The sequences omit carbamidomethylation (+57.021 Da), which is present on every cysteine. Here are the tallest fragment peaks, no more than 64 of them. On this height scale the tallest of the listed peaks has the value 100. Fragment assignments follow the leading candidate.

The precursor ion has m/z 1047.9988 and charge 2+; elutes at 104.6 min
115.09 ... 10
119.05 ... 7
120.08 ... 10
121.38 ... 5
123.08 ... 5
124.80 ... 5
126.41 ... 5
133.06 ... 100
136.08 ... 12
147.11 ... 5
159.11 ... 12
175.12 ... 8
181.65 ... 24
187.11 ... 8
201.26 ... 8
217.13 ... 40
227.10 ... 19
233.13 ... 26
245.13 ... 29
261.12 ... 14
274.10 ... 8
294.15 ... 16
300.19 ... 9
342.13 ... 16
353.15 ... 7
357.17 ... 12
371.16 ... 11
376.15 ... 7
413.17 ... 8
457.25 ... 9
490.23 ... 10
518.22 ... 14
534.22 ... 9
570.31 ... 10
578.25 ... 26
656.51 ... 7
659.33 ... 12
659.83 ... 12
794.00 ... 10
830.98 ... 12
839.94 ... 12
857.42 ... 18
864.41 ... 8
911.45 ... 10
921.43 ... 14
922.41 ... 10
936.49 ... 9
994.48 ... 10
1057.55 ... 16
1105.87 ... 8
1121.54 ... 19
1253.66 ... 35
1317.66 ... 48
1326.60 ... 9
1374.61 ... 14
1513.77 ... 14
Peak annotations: 147.11 = y1, 294.15 = y2, 864.41 = y6, 921.43 = y7, 1121.54 = y9, 1317.66 = y11, 659.33 = y11 2+, 911.45 = y15 2+, 274.10 = b3, 371.16 = b4, 518.22 = b5, 857.42 = y7-CH4SO, 1253.66 = y11-CH4SO, 1513.77 = y13-CH4SO, 353.15 = b4-H2O, 490.23 = a5, 300.19 = internal VTV, 120.08 = Imm-F, 136.08 = Imm-Y, 659.83 = y11 2+ isotope
Leading candidate: SGEPFPYPVTVGYMYIM[Oxidation]K
Chance of being right: 95%
Other candidates: none
PTMs: oxidation on M17 | Calculated monoisotopic mass: 2093.9842 Da | Intensity explained: 35% | Cleavages seen: 9 of 17 | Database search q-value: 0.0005 | Species: Mycobacterium tuberculosis | Measured neutral mass: 2093.983 Da | Residues the ladder does not order: S1-E3, P6-Y7, P8-V9, T10-V11, Y13-I16

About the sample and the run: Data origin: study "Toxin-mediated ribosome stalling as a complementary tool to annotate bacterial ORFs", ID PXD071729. This sample is of Mycobacterium tuberculosis H37Rv origin. The peptides result from digestion with trypsin. Measurements were performed with Orbitrap Eclipse as the instrument.